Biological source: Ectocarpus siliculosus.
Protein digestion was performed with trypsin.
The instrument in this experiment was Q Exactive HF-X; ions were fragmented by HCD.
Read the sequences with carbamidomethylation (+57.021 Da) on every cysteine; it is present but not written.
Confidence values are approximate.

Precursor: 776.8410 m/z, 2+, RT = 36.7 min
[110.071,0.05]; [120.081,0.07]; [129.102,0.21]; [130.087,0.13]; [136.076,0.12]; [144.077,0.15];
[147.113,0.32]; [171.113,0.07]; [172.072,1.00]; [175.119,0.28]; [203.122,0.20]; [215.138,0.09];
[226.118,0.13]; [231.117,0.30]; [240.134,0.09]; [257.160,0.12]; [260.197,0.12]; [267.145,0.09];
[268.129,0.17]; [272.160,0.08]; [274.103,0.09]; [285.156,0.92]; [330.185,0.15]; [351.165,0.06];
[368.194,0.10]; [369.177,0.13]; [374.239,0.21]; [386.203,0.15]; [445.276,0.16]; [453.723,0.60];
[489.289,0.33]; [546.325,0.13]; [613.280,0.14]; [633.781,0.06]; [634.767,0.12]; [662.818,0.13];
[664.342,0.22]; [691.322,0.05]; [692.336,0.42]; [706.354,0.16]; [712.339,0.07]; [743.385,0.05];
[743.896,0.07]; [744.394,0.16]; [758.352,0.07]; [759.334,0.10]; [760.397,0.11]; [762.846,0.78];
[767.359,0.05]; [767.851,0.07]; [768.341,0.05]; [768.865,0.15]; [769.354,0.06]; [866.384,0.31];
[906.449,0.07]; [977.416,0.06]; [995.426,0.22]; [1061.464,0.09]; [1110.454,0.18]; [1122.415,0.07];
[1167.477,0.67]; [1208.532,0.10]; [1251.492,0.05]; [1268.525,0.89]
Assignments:
129.102	y1-H2O
130.087	y1-NH3
144.077	a2
147.113	y1
171.113	internal GL
172.072	b2
215.138	internal LT
257.160	a3
260.197	y2
267.145	b3-H2O
268.129	b3-NH3
272.160	internal GLT
274.103	internal TGD
285.156	b3
368.194	b4-H2O
369.177	b4-NH3
374.239	y3
386.203	b4
445.276	y4
546.325	y5
634.767	y11++
706.354	y6
866.384	y7
977.416	y8-H2O
995.426	y8
1110.454	y9
1167.477	y10
1251.492	y11-NH3
1268.525	y11
Candidate: NGLTGDECCTANIK 0.99
Formula: C60H101N19O25S2 | Calculated monoisotopic mass: 1551.6657 Da | From protein: Mannuronan C-5-epimerase 4 (MEP4, D8LC73) | Protein positions: 127-140 | Precursor neutral mass: 1551.667 Da | Order taken from the database: N1-G2